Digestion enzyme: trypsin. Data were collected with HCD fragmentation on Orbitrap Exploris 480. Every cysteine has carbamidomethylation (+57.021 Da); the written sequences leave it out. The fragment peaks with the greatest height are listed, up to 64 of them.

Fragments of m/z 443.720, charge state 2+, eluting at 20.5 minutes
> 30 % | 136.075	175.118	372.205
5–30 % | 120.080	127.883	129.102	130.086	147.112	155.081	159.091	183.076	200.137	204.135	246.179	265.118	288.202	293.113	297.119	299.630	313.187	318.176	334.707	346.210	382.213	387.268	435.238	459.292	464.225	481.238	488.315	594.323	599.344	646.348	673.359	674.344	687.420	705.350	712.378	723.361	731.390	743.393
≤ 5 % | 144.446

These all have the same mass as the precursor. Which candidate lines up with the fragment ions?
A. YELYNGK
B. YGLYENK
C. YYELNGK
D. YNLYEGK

A, that is, YELYNGK. Count the b and y ions that match: 7 for A, 2 for B, 4 for C and 3 for D.

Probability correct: 0.99
Marked peaks:
| m/z | ion |
|---|---|
| 129.102 | y1-H2O |
| 130.086 | y1-NH3 |
| 136.075 | imm Y |
| 147.112 | y1 |
| 204.135 | y2 |
| 265.118 | a2 |
| 293.113 | b2 |
| 318.176 | y3 |
| 481.238 | y4 |
| 594.323 | y5 |
| 705.350 | y6-H2O |
| 723.361 | y6 |